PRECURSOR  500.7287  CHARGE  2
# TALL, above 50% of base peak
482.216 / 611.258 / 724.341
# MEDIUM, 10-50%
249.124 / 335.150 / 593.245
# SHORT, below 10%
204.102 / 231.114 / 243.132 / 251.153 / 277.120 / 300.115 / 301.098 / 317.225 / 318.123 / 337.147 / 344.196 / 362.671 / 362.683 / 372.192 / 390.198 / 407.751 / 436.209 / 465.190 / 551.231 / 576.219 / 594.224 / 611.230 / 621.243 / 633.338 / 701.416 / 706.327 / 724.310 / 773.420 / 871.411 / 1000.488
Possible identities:
#1 EFLEFC[Carbamidomethyl]R: confident
Modifications: carbamidomethylation on C6; Elemental formula: C45H65N11O13S; Calculated monoisotopic mass: 999.4484 Da; Precursor mass error: -5.5 ppm; Bonds covered: 5 of 6; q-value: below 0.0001; From protein: phosphoglycolate phosphatase (Amuc_1462, B2UL11); Position in protein: 88-94; Observed mass: 999.443 Da; Order taken from the database: C6-R7
Peak assignments:
y2: 335.150
y3: 482.216
y4: 611.258
y5: 724.341
y5(2+): 362.671
y6: 871.411
y6(2+): 436.209
b2: 277.120
b3: 390.198
y2-NH3: 318.123
y3-NH3: 465.190
y4-H2O: 593.245
y4-NH3: 594.224
y5-H2O: 706.327
b3-H2O: 372.192
a2: 249.124
int LE: 243.132

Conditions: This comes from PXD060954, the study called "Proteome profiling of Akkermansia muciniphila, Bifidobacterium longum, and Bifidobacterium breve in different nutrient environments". The sample was prepared from Akkermansia muciniphila ATCC BAA-835. The sample: strain: ATCC BAA-835; treatment: monoculture; medium: BHI base medium; material: cell pellet; time: 24 h. Peptides were generated by digestion with trypsin. The spectra were recorded on timsTOF Pro.